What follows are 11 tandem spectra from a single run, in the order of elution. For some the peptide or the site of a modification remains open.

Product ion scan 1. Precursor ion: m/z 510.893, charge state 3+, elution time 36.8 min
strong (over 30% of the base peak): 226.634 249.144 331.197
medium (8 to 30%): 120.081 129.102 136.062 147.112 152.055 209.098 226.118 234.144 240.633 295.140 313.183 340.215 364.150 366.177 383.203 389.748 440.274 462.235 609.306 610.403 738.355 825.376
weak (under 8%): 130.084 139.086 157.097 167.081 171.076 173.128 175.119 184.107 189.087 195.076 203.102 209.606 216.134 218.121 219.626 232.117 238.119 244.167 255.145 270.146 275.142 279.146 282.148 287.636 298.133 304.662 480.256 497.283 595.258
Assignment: NKAS[+79.9663]PQSEFMPSK (near certain)
Mods: phosphorylation on S4; Calculated monoisotopic mass: 1529.6585 Da; Share of listed intensity explained: 54%; Taxon: Homo sapiens; Stretches of unproven order: N1-Q6
Labelled peaks: y1+ +K = 147.112 | y2+ +S = 234.144 | y3+ +P = 331.197 | y4+ +M = 462.235 | y5+ +F = 609.306 | y6+ +E = 738.355 | y7+ +S = 825.376 | y1-H2O+ = 129.102 | y1-NH3+ = 130.084 | y2-H2O+ = 216.134 | y3-H2O+ = 313.183 | y3-H2O++ = 157.097 | b2-NH3+ = 226.118 | b4-H3PO4+ = 383.203 | b5-H3PO4+ = 480.256 | b5-H3PO4++ = 240.633 | b6-H3PO4++ = 304.662 | int SEF = 364.150 | immonium F = 120.081

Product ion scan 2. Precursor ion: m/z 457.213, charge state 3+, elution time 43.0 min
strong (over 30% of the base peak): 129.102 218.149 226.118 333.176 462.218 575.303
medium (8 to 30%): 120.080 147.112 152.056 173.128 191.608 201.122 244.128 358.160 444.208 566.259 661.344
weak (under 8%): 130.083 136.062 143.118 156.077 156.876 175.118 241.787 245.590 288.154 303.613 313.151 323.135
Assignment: DKS[+79.9663]PSSLLEDAK (likely); or DKSPS[+79.9663]SLLEDAK (long shot); or DKSPSS[+79.9663]LLEDAK (long shot)
Taxon: Homo sapiens
Labelled peaks, assuming the first: y1+ +K = 147.112 | y2+ +A = 218.149 | y3+ +D = 333.176 | y4+ +E = 462.218 | y5+ +L = 575.303 | y5++ = 288.154 | b2+ +DK = 244.128 | y1-H2O+ = 129.102 | y2-NH3+ = 201.122 | y4-H2O+ = 444.208 | b2-H2O+ = 226.118 | b3-H3PO4+ = 313.151 | b4-H2O++ = 245.590 | int LED = 358.160

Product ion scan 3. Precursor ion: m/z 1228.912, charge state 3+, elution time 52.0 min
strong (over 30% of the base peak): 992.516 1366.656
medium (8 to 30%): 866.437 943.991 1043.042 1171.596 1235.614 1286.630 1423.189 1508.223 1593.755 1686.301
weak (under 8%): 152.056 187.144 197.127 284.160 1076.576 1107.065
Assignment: ITSVS[+79.9663]TGNLC[+57.0215]TEEQTPPPRPEAYPIPTQTYTR (toss-up); or ITSVST[+79.9663]GNLC[+57.0215]TEEQTPPPRPEAYPIPTQTYTR (long shot); or ITS[+79.9663]VSTGNLC[+57.0215]TEEQTPPPRPEAYPIPTQTYTR (long shot); or IT[+79.9663]SVSTGNLC[+57.0215]TEEQTPPPRPEAYPIPTQTYTR (long shot)
Taxon: Homo sapiens
Labelled peaks, assuming the first: y7+ = 866.437 | y9+ +PI = 1076.576 | y16++ = 943.991 | y17++ +P = 992.516 | y18++ +T = 1043.042 | y19++ +Q = 1107.065 | y20++ +E = 1171.596 | y22++ +TE = 1286.630 | y23++ +C[+57.0215] = 1366.656 | y24++ +L = 1423.189 | y28-H3PO4++ = 1593.755 | b2-H2O+ = 197.127 | b3-H2O+ = 284.160 | a2+ = 187.144

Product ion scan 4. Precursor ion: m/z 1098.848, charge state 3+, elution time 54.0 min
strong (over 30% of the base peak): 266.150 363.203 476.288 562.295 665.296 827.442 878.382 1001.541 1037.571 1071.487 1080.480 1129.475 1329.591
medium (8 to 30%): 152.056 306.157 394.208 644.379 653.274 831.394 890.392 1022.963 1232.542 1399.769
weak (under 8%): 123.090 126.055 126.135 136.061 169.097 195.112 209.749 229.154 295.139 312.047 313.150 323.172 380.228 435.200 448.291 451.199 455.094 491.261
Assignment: AGPPAPAPPAPIPPPAPSQSS[+79.9663]PPEQPQSMEMR (toss-up); or AGPPAPAPPAPIPPPAPSQS[+79.9663]SPPEQPQSMEMR (long shot); or AGPPAPAPPAPIPPPAPS[+79.9663]QSSPPEQPQSMEMR (long shot)
Taxon: Homo sapiens
Labelled peaks, assuming the first: y2+ +MR = 306.157 | y3+ +E = 435.200 | y5+ +SM = 653.274 | y7+ +PQ = 878.382 | y10+ +PEQ = 1232.542 | y11+ +P = 1329.591 | y11++ = 665.296 | y20++ = 1129.475 | b4+ = 323.172 | b5+ +A = 394.208 | b6+ +P = 491.261 | b7+ +A = 562.295 | b10+ +PPA = 827.442 | b12+ +PI = 1037.571 | b16+ = 1399.769 | y20-H3PO4++ = 1080.480 | int PA = 169.097 | int PP = 195.112 | int PPA = 266.150 | int PSQ-H2O = 295.139 | int PSQ = 313.150 | int PPAP = 363.203 | int PPAPI = 476.288

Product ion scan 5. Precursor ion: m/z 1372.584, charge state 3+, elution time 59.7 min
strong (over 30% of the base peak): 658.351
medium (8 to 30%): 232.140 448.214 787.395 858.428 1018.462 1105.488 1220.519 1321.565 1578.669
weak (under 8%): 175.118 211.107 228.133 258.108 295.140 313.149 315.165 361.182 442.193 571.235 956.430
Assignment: NLSPSQEEAGLEDGVSGEIS[+79.9663]DTELEQTDSC[+57.0215]AEPLSEGR (long shot); or NLSPSQEEAGLEDGVS[+79.9663]GEISDTELEQTDSC[+57.0215]AEPLSEGR (long shot); or NLSPSQEEAGLEDGVSGEISDT[+79.9663]ELEQTDSC[+57.0215]AEPLSEGR (long shot)
Taxon: Homo sapiens
Labelled peaks, assuming the first: y1+ +R = 175.118 | y2+ +G = 232.140 | y3+ +E = 361.182 | y4+ +S = 448.214 | y6+ +PL = 658.351 | y7+ +E = 787.395 | y8+ +A = 858.428 | y9+ +C[+57.0215] = 1018.462 | y10+ +S = 1105.488 | y11+ +D = 1220.519 | y12+ +T = 1321.565 | y14+ +EQ = 1578.669 | b2+ +NL = 228.133 | b3+ +S = 315.165 | b9+ = 956.430 | b2-NH3+ = 211.107 | int QE = 258.108 | int PSQ-H2O = 295.140 | int PSQ = 313.149 | int PSQE = 442.193 | int PSQEE = 571.235

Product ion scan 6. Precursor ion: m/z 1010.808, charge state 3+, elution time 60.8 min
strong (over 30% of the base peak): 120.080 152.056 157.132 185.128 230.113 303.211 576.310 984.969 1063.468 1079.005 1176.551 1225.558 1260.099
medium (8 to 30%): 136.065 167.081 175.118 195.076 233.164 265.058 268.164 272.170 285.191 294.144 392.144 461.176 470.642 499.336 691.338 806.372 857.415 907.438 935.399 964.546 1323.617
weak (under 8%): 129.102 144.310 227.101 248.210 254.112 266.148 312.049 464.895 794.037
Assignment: ALTQPS[+79.9663]PVSTPSSVQFFLQEDDSADRK (very likely)
Mods: phosphorylation on S6; Calculated monoisotopic mass: 3029.4019 Da; Share of listed intensity explained: 62%; Taxon: Homo sapiens; Stretches of unproven order: A1-L2, T3-V8, S9-T10, P11-F16, S23-D25, R26-K27
Labelled peaks: y2+ +RK = 303.211 | y5+ +SAD = 576.310 | y6+ +D = 691.338 | y7+ +D = 806.372 | y8+ +E = 935.399 | y9+ +Q = 1063.468 | y10+ +L = 1176.551 | y11+ +F = 1323.617 | y17++ = 984.969 | y19++ +ST = 1079.005 | b2+ +AL = 185.128 | y1-H2O+ = 129.102 | y23-H3PO4++ = 1260.099 | b3-H2O+ = 268.164 | a2+ = 157.132 | int TQ = 230.113 | int PS[+79.9663] = 265.058 | int PS[+79.9663]PV = 461.176 | immonium F = 120.080

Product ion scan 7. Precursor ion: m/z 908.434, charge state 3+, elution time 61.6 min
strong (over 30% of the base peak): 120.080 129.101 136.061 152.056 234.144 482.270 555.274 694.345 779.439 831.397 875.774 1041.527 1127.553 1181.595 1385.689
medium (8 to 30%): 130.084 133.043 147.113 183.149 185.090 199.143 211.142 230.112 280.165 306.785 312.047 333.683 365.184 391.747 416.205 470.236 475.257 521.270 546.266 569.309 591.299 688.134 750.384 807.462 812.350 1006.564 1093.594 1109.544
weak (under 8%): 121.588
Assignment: RPLDSPLC[+57.0215]TSLGFAS[+79.9663]PLHSLEMSK (near certain)
Mods: carbamidomethylation on C8 and phosphorylation on S15; Calculated monoisotopic mass: 2722.2860 Da; Share of listed intensity explained: 73%; Taxon: Homo sapiens; Stretches of unproven order: R1-D4, T9-S10, L11-S15, P16-L17, S19-E21
Labelled peaks: y1+ +K = 147.113 | y2+ +S = 234.144 | y3+ +M = 365.184 | y6+ +SLE = 694.345 | y7+ +H = 831.397 | y7++ = 416.205 | y9+ +PL = 1041.527 | y9++ = 521.270 | b4+ = 482.270 | b5+ +S = 569.309 | b6++ +P = 333.683 | b7+ +L = 779.439 | b8++ +C[+57.0215] = 470.236 | b10+ +TS = 1127.553 | y1-H2O+ = 129.101 | y1-NH3+ = 130.084 | y11-H3PO4+ = 1181.595 | y11-H3PO4++ = 591.299 | y13-H3PO4+ = 1385.689 | b10-H2O+ = 1109.544 | b10-H2O++ = 555.274 | parent-H3PO4+++ = 875.774 | int PL-CO = 183.149 | int SP = 185.090 | int PL = 211.142 | immonium F = 120.080 | immonium C(cam) = 133.043

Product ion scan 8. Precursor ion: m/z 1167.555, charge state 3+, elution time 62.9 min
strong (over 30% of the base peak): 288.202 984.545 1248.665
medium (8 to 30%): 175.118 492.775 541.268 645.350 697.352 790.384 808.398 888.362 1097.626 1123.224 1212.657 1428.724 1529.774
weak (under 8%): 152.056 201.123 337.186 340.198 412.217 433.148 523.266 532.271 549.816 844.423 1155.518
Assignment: EVSSRPST[+79.9663]PGLSVVS[+79.9663]GISATSEDIPNKIEDLR (long shot); or EVSSRPST[+79.9663]PGLS[+79.9663]VVSGISATSEDIPNKIEDLR (long shot); or EVSSRPS[+79.9663]T[+79.9663]PGLSVVSGISATSEDIPNKIEDLR (long shot); or EVS[+79.9663]SRPST[+79.9663]PGLSVVSGISATSEDIPNKIEDLR (long shot)
Labelled peaks, assuming the first: y1+ +R = 175.118 | y2+ +L = 288.202 | y4+ +ED = 532.271 | y5+ +I = 645.350 | y8+ +PNK = 984.545 | y8++ = 492.775 | y9+ +I = 1097.626 | y10+ +D = 1212.657 | y12+ +SE = 1428.724 | y13+ +T = 1529.774 | y15++ +SA = 844.423 | b5-H2O+ = 541.268 | a2+ = 201.123 | int PNK = 340.198 | int PNKIED = 697.352

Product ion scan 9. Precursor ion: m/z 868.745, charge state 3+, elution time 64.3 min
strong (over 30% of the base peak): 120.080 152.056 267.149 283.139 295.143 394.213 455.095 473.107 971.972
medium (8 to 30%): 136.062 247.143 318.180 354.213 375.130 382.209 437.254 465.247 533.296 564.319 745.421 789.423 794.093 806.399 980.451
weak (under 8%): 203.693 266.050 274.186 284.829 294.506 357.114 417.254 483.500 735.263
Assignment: FFVAVPGQVISPQSS[+79.9663]SSGTDLTGDK (long shot); or FFVAVPGQVIS[+79.9663]PQSSSSGTDLTGDK (long shot); or FFVAVPGQVISPQS[+79.9663]SSSGTDLTGDK (long shot)
Taxon: Homo sapiens
Labelled peaks, assuming the first: y5+ = 533.296 | y5++ = 267.149 | y8+ +GTD = 806.399 | y10+ +SS = 980.451 | b2+ +FF = 295.143 | b3+ +V = 394.213 | b4+ +A = 465.247 | b5+ +V = 564.319 | y20-H3PO4++ = 971.972 | a4+ = 437.254 | int FV = 247.143 | int PGQ = 283.139 | int FVA = 318.180 | int VPGQ = 382.209 | immonium F = 120.080

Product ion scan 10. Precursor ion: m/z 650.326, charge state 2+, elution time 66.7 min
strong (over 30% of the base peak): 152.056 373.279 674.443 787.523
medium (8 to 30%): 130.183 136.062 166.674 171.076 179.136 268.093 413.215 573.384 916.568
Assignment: DS[+79.9663]TEITSILLK (likely); or DST[+79.9663]EITSILLK (long shot)
Taxon: Homo sapiens
Labelled peaks, assuming the first: y3+ +LLK = 373.279 | y6+ +TSI = 674.443 | y7+ +I = 787.523 | y8+ +E = 916.568

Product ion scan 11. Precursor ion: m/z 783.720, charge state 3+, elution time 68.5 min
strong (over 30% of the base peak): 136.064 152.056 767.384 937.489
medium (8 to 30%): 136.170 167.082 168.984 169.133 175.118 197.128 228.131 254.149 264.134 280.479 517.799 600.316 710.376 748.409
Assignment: GAVYQAPS[+79.9663]PPPAPVGLGSMAVFR (likely); or GAVY[+79.9663]QAPSPPPAPVGLGSMAVFR (long shot)
Taxon: Homo sapiens
Labelled peaks, assuming the first: y1+ +R = 175.118 | y6+ = 710.376 | y7+ +G = 767.384 | y9+ +GL = 937.489 | y15++ = 748.409 | b3+ +GAV = 228.131 | int PV-CO = 169.133 | int PV = 197.128 | int PVG = 254.149

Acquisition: Material from Homo sapiens was analysed. Sample conditions: material: cancer cell line. The protease used was trypsin. Note that the instrument was Q Exactive Plus.